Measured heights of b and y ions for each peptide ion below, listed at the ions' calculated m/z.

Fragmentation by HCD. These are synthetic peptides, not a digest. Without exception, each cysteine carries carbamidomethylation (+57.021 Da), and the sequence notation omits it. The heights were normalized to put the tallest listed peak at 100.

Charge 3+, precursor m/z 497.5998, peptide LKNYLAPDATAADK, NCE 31
147.113 7 y1
242.186 4 b2
262.140 9 y2
316.692 2 b5++
333.177 11 y3
356.229 2 b3
394.693 100 y8++
404.214 14 y4
505.262 17 y5
519.293 10 b4
576.299 31 y6
632.377 10 b5
691.326 44 y7
703.414 17 b6
788.378 58 y8
859.416 6 y9
915.493 1 b8

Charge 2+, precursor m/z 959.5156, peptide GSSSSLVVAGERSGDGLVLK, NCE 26
147.113 27 y1
260.197 59 y2
359.265 24 y3
519.241 7 b6
529.371 100 y5
618.309 22 b7
717.378 10 b8
780.387 23 b17++
788.415 20 b9
829.921 19 b18++
886.463 21 b19++
887.489 6 y18++
944.552 11 y9
1130.580 38 b12
1201.654 48 y12
1300.722 31 y13
1389.661 73 b15
1399.790 23 y14
1658.834 21 b18

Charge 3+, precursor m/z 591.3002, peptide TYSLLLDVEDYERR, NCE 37
166.114 5 y2++
175.119 41 y1
265.118 31 b2
312.167 33 y4++
331.220 24 y2
352.150 10 b3
369.680 13 y5++
434.201 5 y6++
460.263 2 y3
483.736 88 y7++
541.249 20 y8++
597.791 37 y9++
623.326 24 y4
654.333 49 y10++
710.875 23 y11++
738.353 7 y5
754.391 100 y12++
835.923 6 y13++
867.396 4 y6
966.464 4 y7
1081.491 6 y8
1194.575 5 y9
1307.659 1 y10

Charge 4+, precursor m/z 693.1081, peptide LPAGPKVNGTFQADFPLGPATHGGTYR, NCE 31
175.119 4 y1
211.144 12 b2
282.181 5 b3
339.203 3 b4
345.670 3 y6++
396.193 2 y7++
409.547 11 y12+++
436.255 2 b5
458.570 3 y13+++
480.238 14 y9++
496.251 2 y4
508.749 40 y10++
541.803 3 b11++
553.273 12 y5
565.291 14 y11++
605.833 10 b12++
613.817 100 y12++
641.351 5 b13++
663.419 3 b7
687.352 31 y13++
690.332 14 y6
698.865 16 b14++
744.865 16 y14++
772.399 2 b15++
777.462 2 b8
780.384 21 y15++
791.379 7 y7
834.483 3 b9
844.413 5 y16++
853.763 2 y25+++
862.417 3 y8
935.531 13 b10
959.469 19 y9
1016.491 24 y10
1082.599 10 b11
1129.575 7 y11
1210.658 2 b12
1226.628 10 y12

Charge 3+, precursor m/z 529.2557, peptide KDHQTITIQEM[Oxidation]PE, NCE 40
148.060 19 y1
244.129 3 b2
245.113 100 y2
305.651 3 b5++
362.193 3 b6++
381.188 4 b3
392.149 2 y3
412.717 10 b7++
469.259 5 b8++
509.247 4 b4
533.288 5 b9++
597.809 2 b10++
610.294 6 b5
723.378 4 b6
824.426 8 b7
937.510 5 b8

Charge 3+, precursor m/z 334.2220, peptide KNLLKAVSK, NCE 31
147.113 46 y1
202.629 5 y4++
234.145 100 y2
243.145 8 b2
266.676 5 y5++
299.208 8 b5++
323.218 8 y6++
333.213 31 y3
356.229 18 b3
379.760 5 y7++
404.250 64 y4
436.782 10 y8++
469.313 13 b4
532.345 23 y5
645.429 21 y6

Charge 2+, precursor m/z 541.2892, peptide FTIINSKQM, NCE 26
150.058 23 y1
249.123 76 b2
278.117 12 y2
360.689 2 y6++
362.207 23 b3
406.212 10 y3
417.231 15 y7++
466.764 6 b8++
467.755 6 y8++
475.292 12 b4
493.244 22 y4
607.287 90 y5
676.366 4 b6
720.371 100 y6
804.461 12 b7
833.455 88 y7
932.520 16 b8
934.503 18 y8

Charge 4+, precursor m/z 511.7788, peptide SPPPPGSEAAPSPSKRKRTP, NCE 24
185.092 18 b2
282.145 2 b3
385.232 6 y10+++
408.911 2 y11+++
432.590 3 y12+++
475.604 2 y13+++
504.614 2 y14+++
528.817 3 y9++
533.272 3 b6
555.973 2 y16+++
577.344 35 y10++
588.323 12 y17+++
612.862 11 y11++
620.304 2 b7
620.674 100 y18+++
648.381 10 y12++
712.902 2 y13++
749.346 4 b8
820.384 3 b9

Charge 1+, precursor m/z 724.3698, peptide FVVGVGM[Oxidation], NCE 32
166.053 28 y1
223.075 100 y2
247.144 45 b2
322.143 21 y3
346.213 8 b3
379.165 24 y4
403.234 58 b4
478.233 33 y5
502.302 5 b5

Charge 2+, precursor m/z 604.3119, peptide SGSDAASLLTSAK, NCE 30
145.061 29 b2
147.113 6 y1
218.150 5 y2
232.093 20 b3
305.182 19 y3
347.120 20 b4
406.230 30 y4
418.157 16 b5
489.194 6 b6
519.314 24 y5
632.398 22 y6
719.430 88 y7
790.467 100 y8
861.504 51 y9
976.531 30 y10
1063.563 14 y11
1120.584 3 y12

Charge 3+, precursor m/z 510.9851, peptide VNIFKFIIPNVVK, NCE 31
147.113 6 y1
214.119 26 b2
246.181 6 y2
278.676 21 y5++
327.203 6 b3
335.218 2 y6++
345.250 4 y3
459.293 5 y4
474.271 3 b4
529.342 10 y9++
556.345 100 y5
602.366 3 b5
602.876 8 y10++
659.418 9 y11++
669.429 17 y6
716.440 20 y12++
749.434 18 b6
782.513 10 y7
862.519 23 b7
929.582 17 y8
975.603 2 b8
1057.677 4 y9
1204.745 1 y10

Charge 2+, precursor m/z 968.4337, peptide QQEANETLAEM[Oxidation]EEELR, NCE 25
175.119 14 y1
257.124 17 b2
288.203 7 y2
386.167 10 b3
417.246 17 y3
457.204 3 b4
546.288 10 y4
675.331 14 y5
700.290 7 b6
740.335 3 y12++
775.854 3 y13++
822.366 31 y6
914.421 7 b8
951.409 86 y7
1022.446 100 y8
1135.530 34 y9
1236.578 45 y10
1365.620 14 y11
1479.663 10 y12
1550.700 10 y13

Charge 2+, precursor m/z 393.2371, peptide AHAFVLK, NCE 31
147.113 58 y1
209.103 100 b2
260.197 42 y2
280.140 37 b3
357.719 61 y6++
359.265 10 y3
427.209 38 b4
506.334 11 y4
526.277 42 b5
577.371 44 y5
639.361 6 b6
714.430 3 y6